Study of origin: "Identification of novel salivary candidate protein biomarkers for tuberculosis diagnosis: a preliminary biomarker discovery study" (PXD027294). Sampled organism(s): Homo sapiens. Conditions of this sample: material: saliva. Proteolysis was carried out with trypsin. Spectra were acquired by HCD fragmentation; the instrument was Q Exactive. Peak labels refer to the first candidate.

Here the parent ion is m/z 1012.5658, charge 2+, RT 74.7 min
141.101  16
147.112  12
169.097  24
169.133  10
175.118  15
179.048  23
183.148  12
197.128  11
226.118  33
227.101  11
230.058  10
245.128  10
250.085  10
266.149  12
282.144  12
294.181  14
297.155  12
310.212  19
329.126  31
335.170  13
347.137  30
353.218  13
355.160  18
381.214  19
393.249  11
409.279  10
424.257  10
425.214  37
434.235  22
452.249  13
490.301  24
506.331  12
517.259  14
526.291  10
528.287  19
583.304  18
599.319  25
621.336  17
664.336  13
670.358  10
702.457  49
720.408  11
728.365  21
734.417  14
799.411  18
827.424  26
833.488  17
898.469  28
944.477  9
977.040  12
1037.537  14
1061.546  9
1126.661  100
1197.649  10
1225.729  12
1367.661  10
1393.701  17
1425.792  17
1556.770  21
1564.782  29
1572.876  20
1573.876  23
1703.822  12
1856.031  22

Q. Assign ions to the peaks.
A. 141.101 (a2) | 147.112 (y1) | 169.097 (b2) | 266.149 (b3) | 282.144 (internal-PPS) | 294.181 (y2) | 297.155 (internal-PQA) | 310.212 (internal-PVL) | 335.170 (b4-H2O) | 381.214 (internal-PPSV) | 393.249 (y3) | 409.279 (internal-PVLV) | 424.257 (a5) | 425.214 (internal-PQAQ) | 434.235 (b5-H2O) | 452.249 (b5) | 506.331 (y4) | 599.319 (b6) | 621.336 (internal-PQAQPV) | 670.358 (b7) | 702.457 (y6) | 898.469 (b9) | 977.040 (y18++) | 1126.661 (y10) | 1225.729 (y11) | 1425.792 (y13) | 1572.876 (y14) | 1573.876 (y14 isotope) | 1856.031 (y17)

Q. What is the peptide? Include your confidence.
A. APPSVFAEVPQAQPVLVFK - 99%

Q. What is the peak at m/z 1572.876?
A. The ion y14 accounts for m/z 1572.876: the last 14 residues (FAEVPQAQPVLVFK), charge 1+.

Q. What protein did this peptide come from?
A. Aspartate aminotransferase, cytoplasmic (GOT1, P17174), residues 2 to 20.

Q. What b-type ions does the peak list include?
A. b2, b3, b5, b6, b7 and b9.

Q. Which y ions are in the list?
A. y1, y2, y3, y4, y6, y10, y11, y13, y14, y17 and y18.